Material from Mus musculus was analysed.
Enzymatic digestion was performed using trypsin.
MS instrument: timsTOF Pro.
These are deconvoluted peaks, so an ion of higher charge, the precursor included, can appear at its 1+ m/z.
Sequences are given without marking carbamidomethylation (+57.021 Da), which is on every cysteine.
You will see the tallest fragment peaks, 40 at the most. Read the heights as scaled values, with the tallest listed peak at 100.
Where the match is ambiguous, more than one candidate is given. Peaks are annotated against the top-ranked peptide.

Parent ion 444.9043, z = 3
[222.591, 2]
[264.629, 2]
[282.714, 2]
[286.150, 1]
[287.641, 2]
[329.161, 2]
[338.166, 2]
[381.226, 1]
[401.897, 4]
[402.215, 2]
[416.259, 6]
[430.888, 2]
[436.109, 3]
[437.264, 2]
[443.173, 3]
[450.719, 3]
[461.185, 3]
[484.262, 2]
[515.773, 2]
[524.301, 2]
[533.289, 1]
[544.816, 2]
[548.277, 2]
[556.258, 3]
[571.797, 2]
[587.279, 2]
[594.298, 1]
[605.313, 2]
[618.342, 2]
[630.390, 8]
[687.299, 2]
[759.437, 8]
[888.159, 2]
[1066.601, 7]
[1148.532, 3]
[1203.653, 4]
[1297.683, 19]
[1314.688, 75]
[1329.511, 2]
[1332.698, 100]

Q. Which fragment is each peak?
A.
| m/z | ion |
|---|---|
| 1332.70 | precursor+ |
| 630.39 | y_4+ |
| 759.44 | y_5+ |
| 1066.60 | y_8+ |
| 416.26 | y_3+ |
| 1203.65 | y_9+ |
| 450.72 | b_7-NH3++ |
| 443.17 | b_4-H2O+ |
| 556.26 | b_5-H2O+ |
| 461.19 | b_4+ |
| 287.64 | b_5++ |
| 515.77 | b_8++ |
| 286.15 | y_2-NH3+ |

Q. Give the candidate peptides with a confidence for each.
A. EHGHLEK(hib)LQR (confidence 90%)